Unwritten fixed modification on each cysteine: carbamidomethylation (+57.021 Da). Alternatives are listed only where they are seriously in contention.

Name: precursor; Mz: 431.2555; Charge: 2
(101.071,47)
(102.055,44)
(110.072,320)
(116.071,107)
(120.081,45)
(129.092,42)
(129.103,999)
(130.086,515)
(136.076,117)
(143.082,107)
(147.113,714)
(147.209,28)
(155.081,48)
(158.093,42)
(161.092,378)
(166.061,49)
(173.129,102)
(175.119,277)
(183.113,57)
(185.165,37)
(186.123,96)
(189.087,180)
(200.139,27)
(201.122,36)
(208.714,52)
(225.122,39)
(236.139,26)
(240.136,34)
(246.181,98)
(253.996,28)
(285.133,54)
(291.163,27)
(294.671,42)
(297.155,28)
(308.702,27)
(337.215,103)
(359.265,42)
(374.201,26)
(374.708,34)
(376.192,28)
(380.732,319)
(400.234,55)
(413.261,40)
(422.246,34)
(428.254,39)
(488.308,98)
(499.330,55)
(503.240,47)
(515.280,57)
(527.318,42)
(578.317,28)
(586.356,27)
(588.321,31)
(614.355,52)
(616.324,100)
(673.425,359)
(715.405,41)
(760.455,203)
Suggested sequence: TSGKELVK (prob. 0.99)
Chemical formula: C37H68N10O13
Calculated mass: 860.4967 Da
Share of listed intensity explained: 66%
Backbone bonds with an ion: 7 of 7
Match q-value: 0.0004
Taxon: Homo sapiens
Order not fixed by the main ion series: none
Peak identities: {"102.055": "immonium E", "129.103": "y_1-H2O+", "130.086": "y_1-NH3+", "147.113": "y_1+", "161.092": "a_2+", "186.123": "int. GK", "189.087": "b_2+", "246.181": "y_2+", "308.702": "y_5++", "337.215": "y_6++", "359.265": "y_3+", "374.201": "b_4+", "380.732": "y_7++", "422.246": "p-H2O++", "488.308": "y_4+", "503.240": "b_5+", "616.324": "b_6+", "673.425": "y_6+", "715.405": "b_7+", "760.455": "y_7+"}

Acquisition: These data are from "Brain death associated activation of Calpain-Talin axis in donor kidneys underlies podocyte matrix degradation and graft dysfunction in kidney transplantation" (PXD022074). The sample comes from Homo sapiens. The sample: run type: fraction series; material: kidney cortex biopsy, pooled; fraction: gel slice 16. The peptides come from proteins digested with trypsin. These spectra were measured on Q Exactive HF.